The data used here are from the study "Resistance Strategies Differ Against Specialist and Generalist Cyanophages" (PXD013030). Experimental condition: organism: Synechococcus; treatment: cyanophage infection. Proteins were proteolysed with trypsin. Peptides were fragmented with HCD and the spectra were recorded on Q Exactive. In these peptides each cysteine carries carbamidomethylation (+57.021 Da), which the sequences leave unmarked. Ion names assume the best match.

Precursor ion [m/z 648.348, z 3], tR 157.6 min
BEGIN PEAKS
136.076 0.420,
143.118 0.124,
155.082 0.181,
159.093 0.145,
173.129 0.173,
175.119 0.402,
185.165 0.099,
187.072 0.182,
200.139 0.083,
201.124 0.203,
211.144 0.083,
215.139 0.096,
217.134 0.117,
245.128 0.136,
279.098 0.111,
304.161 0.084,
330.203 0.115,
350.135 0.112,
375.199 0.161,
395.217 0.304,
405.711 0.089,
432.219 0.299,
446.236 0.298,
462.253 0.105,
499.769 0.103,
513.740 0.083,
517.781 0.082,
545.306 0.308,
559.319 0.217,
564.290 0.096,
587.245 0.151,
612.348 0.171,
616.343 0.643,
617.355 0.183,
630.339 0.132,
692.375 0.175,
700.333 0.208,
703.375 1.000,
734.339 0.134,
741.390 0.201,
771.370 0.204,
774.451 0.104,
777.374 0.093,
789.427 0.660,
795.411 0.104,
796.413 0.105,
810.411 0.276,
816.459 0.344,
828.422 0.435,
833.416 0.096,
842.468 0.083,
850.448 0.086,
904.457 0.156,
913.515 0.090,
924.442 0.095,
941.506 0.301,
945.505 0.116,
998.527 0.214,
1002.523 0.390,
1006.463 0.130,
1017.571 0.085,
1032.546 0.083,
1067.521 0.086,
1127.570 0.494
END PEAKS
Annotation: y(1) +R at 175.119, y(2) +E at 304.161, y(3) +A at 375.199, y(4) +A at 446.236, y(5) +L at 559.319, y(6) +G at 616.343, y(7) +S at 703.375, y(8) +L at 816.459, y(9) +E at 945.505, y(10) +G at 1002.523, b(6) at 612.348, b(7) +E at 741.390, b(8) +S at 828.422, b(9) +L at 941.506, b(10) +G at 998.527, b(10)++ at 499.769, b(11) +E at 1127.570, b(11)++ at 564.290, b(8)-H2O at 810.411, b(8)-H2O++ at 405.711, b(9)-H2O++ at 462.253, a(9) at 913.515, int SL-CO at 173.129, int AD at 187.072, int SL at 201.124
Shortlist:
1. RVIGADESLGELSGLAAER, 99%
Modifications: none
Theoretical neutral mass: 1942.0120 Da
Precursor neutral mass: 1942.022 Da
Order taken from the database: R1-D6